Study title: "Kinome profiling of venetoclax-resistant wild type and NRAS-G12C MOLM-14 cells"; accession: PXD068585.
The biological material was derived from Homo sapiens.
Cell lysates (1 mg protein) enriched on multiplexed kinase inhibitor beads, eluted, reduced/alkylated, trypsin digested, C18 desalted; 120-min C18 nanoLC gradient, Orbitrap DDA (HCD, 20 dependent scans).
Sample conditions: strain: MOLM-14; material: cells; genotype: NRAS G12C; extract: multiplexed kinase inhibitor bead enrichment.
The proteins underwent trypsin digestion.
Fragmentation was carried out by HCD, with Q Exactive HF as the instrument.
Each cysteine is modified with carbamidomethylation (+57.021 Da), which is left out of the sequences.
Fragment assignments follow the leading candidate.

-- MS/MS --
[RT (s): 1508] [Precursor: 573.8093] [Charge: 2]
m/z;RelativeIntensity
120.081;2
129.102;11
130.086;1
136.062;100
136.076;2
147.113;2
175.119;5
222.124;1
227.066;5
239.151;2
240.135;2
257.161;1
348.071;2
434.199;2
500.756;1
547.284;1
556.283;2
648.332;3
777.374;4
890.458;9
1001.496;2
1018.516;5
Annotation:
175.119,y_1 +R
434.199,y_4 +SGD
547.284,y_5 +L
648.332,y_6 +T
777.374,y_7 +E
890.458,y_8 +L
1018.516,y_9 +Q
257.161,b_2 +KQ
1001.496,y_9-NH3
500.756,y_9-H2O++
239.151,b_2-H2O
240.135,b_2-NH3
Candidate peptides:
1. KQLETLSGDR: 99%
Precursor error: -0.0 ppm
Share of listed intensity explained: 22%
Backbone bonds with an ion: 7 of 9
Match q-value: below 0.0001
Residues whose order the peaks leave open: S7-D9